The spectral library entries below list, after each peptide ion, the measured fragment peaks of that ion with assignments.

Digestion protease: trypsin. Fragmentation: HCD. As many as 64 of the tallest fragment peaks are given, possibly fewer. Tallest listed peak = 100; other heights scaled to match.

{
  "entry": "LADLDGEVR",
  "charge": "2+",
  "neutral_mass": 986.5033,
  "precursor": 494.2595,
  "peak_mz": [101.071,109.301,110.071,120.080,128.783,136.076,143.118,157.134,158.092,175.119,183.113,185.129,185.514,187.072,201.124,227.275,228.171,229.118,257.161,258.146,274.188,286.141,300.156,302.098,401.167,415.181,416.262,433.670,443.226,460.252,487.299,497.279,500.932,530.210,567.951,575.279,615.355,672.380,688.363,742.387,759.411,786.363,803.391,856.419,874.428],
  "rel": [4,2,4,2,2,3,3,61,4,21,2,33,2,3,15,15,4,4,7,2,30,3,32,3,2,2,7,2,3,59,9,2,2,2,2,50,3,16,39,3,34,3,100,6,59],
  "ion": ["","","","","","","","a2","y1-NH3","y1","","b2","","internal-AD","internal-DL-CO","","","internal-DL","y2-NH3","","y2","internal-LDG","b3","internal-DGE","internal-DLDG","internal-ADLD","","","y4-NH3","y4","","","","","","y5","","","y6","","","y7-NH3","y7","y8-H2O","y8"]
}
Conf.: high